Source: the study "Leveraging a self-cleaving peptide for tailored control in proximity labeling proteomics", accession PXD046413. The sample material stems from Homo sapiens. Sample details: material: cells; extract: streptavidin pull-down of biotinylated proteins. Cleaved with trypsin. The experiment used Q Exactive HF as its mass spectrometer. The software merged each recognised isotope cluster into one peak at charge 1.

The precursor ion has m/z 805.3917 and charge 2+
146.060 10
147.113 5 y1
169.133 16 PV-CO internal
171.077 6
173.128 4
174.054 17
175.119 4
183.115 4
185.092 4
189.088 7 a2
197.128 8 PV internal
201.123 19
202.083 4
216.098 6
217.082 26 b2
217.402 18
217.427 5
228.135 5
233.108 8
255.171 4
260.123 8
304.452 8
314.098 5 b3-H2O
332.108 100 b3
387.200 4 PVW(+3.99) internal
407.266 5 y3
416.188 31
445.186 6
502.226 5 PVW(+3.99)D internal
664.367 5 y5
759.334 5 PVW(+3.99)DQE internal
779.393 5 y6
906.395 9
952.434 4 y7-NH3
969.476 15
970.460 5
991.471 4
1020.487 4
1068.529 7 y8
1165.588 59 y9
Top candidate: TDDIPVW(+3.99)DQEFLK (strong)
Modifications: oxidation to kynurenine on W7
Molecular formula: C73H108N16O25
Theoretical neutral mass: 1608.7672 Da
Precursor mass error: +1.1 ppm
Matched intensity: 56%
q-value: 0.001
From protein: S-phase kinase-associated protein 1 (SKP1, P63208)
Order taken from the database: T1-D2, V6-W7, Q9-E10, F11-L12